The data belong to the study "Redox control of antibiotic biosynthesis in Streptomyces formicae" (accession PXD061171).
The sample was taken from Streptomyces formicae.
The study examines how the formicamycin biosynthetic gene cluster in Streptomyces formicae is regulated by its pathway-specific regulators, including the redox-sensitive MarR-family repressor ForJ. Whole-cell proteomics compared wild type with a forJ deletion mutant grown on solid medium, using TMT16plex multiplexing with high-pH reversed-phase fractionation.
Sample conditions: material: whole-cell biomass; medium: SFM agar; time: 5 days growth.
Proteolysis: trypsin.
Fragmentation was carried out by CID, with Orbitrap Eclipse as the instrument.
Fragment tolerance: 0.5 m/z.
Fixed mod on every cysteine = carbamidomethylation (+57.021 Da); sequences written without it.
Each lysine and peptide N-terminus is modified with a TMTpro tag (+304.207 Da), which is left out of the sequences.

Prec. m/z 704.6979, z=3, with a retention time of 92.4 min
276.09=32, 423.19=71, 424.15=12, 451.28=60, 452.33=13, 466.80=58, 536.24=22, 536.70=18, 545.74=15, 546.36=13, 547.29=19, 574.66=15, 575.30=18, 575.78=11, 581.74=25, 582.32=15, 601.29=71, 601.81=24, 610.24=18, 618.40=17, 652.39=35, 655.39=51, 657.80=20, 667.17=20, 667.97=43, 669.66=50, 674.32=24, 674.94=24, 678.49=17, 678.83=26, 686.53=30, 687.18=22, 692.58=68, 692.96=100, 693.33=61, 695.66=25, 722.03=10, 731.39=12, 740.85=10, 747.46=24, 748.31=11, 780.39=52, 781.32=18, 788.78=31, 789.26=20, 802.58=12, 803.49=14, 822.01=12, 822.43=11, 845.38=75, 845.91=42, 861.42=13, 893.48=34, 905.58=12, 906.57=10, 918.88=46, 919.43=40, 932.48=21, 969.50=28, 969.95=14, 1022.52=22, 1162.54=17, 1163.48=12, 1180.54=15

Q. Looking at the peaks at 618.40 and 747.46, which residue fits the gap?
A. The interval measures 129.06 and matches glutamate (E), residue mass 129.04.

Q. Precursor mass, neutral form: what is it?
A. By the relation M = (m/z − 1.00728) × 3, M is 2111.072 Da.

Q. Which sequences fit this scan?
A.
1) EIAENAGTELDELFTR 99%

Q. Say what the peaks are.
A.
ion	m/z
b13^2	845.38
y3	423.19
b9-18^2	601.29
y6	780.39
b14^2	918.88
y7	893.48
y2	276.09
b12^2	788.78
b15^2	969.50
b4	747.46
y8	1022.52
y4	536.24
b6	932.48
b10^2	667.17
b2	547.29
y6 isotope	781.32
b9^2	610.24
b3	618.40
b8^2	545.74
y10	1180.54
b5	861.42
y3 isotope	424.15
b4 isotope	748.31

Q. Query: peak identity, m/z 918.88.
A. m/z 918.88 is identified as b14^2, representing the first 14 residues (EIAENAGTELDELF), charge 2+.

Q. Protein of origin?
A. Mycothiol-dependent maleylpyruvate isomerase metal-binding domain-containing protein (KY5_3890c, A0A291QBG1), residues 100 to 115.